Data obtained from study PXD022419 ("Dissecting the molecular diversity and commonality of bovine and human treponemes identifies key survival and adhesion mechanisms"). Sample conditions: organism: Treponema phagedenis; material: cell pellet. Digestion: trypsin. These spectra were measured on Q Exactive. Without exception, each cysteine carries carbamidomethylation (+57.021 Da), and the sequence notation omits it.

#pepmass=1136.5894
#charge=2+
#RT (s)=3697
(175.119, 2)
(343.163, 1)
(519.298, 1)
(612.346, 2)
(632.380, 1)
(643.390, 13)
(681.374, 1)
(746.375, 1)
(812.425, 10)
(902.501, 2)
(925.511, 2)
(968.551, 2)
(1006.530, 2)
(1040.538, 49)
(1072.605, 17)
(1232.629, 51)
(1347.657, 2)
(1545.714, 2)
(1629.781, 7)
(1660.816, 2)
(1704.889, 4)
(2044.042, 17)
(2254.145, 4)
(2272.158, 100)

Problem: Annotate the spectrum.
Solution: 175.119: y1, 643.390: y5, 1006.530: y8, 1232.629: y10, 1347.657: y11, 1660.816: y14, 2044.042: y17, 343.163: b3, 612.346: b5, 812.425: b7, 925.511: b8, 1040.538: b9, 1629.781: b14, 2272.158: precursor

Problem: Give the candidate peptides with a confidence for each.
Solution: {"IDNLRAEIDPETFDQLNIR": "probable, 90%"}